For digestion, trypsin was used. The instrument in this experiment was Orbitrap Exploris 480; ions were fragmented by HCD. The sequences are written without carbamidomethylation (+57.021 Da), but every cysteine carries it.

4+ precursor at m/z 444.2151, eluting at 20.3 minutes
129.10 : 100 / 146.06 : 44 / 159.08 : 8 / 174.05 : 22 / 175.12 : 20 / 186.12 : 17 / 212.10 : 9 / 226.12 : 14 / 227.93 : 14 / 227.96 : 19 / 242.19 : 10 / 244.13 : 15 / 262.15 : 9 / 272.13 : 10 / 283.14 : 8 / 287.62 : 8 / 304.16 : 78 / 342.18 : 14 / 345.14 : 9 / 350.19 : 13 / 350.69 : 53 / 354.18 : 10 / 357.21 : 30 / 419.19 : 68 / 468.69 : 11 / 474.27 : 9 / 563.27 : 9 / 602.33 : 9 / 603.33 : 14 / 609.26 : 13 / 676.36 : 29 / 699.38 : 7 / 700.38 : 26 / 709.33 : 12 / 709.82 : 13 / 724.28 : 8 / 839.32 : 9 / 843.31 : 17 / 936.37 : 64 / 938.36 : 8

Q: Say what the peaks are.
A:
175.12: y1
304.16: y2
419.19: y3
609.26: y4
724.28: y5
839.32: y6
936.37: y7
468.69: y7^2+
709.33: y12^2+
242.19: b2
357.21: b3
283.14: internal PNA
354.18: internal PNAA

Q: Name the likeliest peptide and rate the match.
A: IKDPNAAKPDDW(+3.99)DER
Reliability: highly likely, 90%

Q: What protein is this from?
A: Calreticulin (CALR, A0A0N8ESM3, Heterocephalus glaber), residues 208 to 222; number of other genes with the same peptide: 1.